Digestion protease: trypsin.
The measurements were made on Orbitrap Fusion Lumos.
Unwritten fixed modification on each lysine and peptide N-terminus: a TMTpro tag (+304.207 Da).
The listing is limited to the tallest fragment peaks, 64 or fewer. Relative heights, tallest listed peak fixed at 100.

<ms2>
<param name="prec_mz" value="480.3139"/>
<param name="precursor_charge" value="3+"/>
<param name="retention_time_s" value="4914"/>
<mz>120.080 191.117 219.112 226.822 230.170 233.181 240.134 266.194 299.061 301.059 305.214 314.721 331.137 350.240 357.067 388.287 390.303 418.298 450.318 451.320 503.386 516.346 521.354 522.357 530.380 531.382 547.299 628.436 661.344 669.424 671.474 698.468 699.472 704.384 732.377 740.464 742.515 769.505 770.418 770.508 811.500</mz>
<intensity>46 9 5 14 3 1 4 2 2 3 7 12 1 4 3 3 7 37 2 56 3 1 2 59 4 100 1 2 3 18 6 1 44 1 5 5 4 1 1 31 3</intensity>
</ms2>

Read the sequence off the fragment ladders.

Taking the precursor at m/z 480.3139 with its charge of 3+, we get a neutral mass of 1437.920 Da.

Starting from water plus a proton (19.018), the y series reads from the C-terminus:
y1 451.320: +432.302 = K(+304.21)
y2 522.357: +71.037 = A
y3 669.424: +147.067 = F
y4 740.464: +71.040 = A
y5 811.500: +71.036 = A
Mass difference, last y ion to MH+: 627.43 = an unassigned stretch

b-ion series, N-terminus onward, starting at 1.007 (a proton):
b1 418.298: +417.291 = L/I with the terminal +304.21
b2 531.382: +113.084 = L/I
b3 628.436: +97.054 = P
b4 699.472: +71.036 = A
b5 770.508: +71.036 = A
Difference between MH+ less water and the last b ion: 650.41 = an unassigned stretch

Matched peptide: LLPAAFAK. Calculated mass: 1437.920 Da. Telling L from I takes more than these masses.

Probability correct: 99%
Annotation:
| m/z | ion |
|---|---|
| 531.382 | b2 |
| 522.357 | y2 |
| 451.320 | y1 |
| 120.080 | imm(F) |
| 699.472 | b4 |
| 418.298 | b1 |
| 770.508 | b5 |
| 669.424 | y3 |
| 191.117 | int(AF-CO) |
| 390.303 | a1 |
| 305.214 | tag ion |
| 671.474 | a4 |
| 219.112 | int(AF) |
| 740.464 | y4 |
| 742.515 | a5 |
| 240.134 | int(PAA) |
| 503.386 | a2 |
| 811.500 | y5 |
| 628.436 | b3 |